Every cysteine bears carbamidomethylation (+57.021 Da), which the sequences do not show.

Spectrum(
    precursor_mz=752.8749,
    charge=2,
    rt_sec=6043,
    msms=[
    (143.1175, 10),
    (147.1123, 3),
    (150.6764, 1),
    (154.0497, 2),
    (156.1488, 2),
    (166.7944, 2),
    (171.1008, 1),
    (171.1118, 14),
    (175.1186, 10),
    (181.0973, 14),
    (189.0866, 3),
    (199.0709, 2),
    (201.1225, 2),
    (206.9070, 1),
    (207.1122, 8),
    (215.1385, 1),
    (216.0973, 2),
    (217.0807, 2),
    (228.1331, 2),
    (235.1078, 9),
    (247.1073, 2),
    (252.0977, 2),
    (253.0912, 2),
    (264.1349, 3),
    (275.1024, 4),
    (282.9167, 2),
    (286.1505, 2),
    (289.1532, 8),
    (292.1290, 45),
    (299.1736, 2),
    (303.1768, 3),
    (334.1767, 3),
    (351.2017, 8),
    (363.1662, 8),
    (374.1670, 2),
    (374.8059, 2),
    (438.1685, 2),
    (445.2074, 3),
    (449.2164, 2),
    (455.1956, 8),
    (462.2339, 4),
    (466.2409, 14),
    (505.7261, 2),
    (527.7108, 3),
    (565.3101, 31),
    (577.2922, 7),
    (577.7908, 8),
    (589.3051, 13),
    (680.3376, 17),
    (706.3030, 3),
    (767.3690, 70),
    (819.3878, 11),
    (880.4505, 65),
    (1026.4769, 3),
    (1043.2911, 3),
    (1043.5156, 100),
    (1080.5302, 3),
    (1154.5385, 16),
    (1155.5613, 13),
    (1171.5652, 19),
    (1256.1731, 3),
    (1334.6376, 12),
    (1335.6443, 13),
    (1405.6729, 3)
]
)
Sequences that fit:
* VAYQYLSDVYQR, 99%
Molecular formula: C69H101N17O21; Theoretical neutral mass: 1503.7358 Da; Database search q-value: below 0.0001; Protein match: Uncharacterized protein (Bd3018, Q6MIX7); Residues: 260-271; Taxon: Bdellovibrio bacteriovorus; Neutral mass: 1503.735 Da
Assignments: y8 = 1043.52, y6 = 767.37, y7 = 880.45, YQ internal = 292.13, y4 = 565.31, y9 = 1171.57, y5 = 680.34, y9-NH3 = 1154.54, y3 = 466.24, b2 = 171.11, y10+i = 1335.64, y10 = 1334.64, y1 = 175.12, a2 = 143.12, AY internal = 235.11, AYQ internal = 363.17, AY-CO internal = 207.11, YQY internal = 455.20, b4 = 462.23, y2 = 303.18, YQ-CO internal = 264.13, y11 = 1405.67, b4-NH3 = 445.21, b3 = 334.18, y3-NH3 = 449.22, LS internal = 201.12, y2-NH3 = 286.15

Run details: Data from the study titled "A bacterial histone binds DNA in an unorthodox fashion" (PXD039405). For digestion, trypsin was used. Fragmentation mode: HCD.